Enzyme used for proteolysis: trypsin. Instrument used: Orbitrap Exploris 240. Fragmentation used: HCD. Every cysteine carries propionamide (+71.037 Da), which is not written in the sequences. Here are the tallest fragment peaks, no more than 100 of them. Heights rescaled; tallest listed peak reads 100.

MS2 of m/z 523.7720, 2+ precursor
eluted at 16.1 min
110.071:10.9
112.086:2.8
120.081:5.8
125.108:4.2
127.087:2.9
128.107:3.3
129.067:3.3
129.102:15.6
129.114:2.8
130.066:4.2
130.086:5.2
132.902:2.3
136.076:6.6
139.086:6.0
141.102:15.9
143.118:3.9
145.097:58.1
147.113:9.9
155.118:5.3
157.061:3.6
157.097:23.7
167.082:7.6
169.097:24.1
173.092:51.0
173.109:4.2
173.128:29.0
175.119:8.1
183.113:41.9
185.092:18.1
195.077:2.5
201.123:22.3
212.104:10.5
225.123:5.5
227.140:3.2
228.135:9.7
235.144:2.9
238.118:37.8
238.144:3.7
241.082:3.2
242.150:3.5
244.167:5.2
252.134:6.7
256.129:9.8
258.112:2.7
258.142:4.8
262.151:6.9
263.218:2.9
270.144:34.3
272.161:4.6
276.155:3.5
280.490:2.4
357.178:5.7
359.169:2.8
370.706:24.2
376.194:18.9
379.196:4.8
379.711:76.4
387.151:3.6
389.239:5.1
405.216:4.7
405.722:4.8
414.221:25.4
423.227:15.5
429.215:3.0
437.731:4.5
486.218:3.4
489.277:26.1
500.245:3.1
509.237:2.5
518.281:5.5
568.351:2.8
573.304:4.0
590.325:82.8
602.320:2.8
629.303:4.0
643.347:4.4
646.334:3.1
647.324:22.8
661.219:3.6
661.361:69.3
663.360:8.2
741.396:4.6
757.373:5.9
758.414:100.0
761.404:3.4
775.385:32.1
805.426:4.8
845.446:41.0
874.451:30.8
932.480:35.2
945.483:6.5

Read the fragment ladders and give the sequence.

For the precursor at m/z 523.7720 in charge state 2+, the neutral mass is 1045.529 Da.

y fragments, read from the C-terminus, starting with one water and one proton (19.018):
y1 147.113: +128.095 = K
y2 276.155: +129.042 = E
y3 389.239: +113.084 = L/I
y4 518.281: +129.042 = E
y5 647.324: +129.043 = E
y6 775.385: +128.061 = Q
y7 874.451: +99.066 = V
y8 945.483: +71.032 = A
From the final y ion to the whole peptide (MH+): 101.05 = T

b ions: N-terminus first, starting mass one proton (1.007):
b2 173.092: +172.085 = possibly A + T (order not shown)
b3 272.161: +99.069 = V

For the matched peptide, TAVQEELEK, the calculated mass is 1045.529 Da. The masses do not tell L from I, so that choice is not read from the ladders.

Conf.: 99%
Annotated peaks:
147.113	y1
276.155	y2
389.239	y3
518.281	y4
647.324	y5
775.385	y6
874.451	y7
437.731	y7^2+
945.483	y8
173.092	b2
272.161	b3
129.102	y1-H2O
130.086	y1-NH3
258.142	y2-H2O
757.373	y6-H2O
429.215	y7-NH3^2+
145.097	a2
244.167	a3
357.178	int(VQE)
387.151	int(QEE)
486.218	int(VQEE)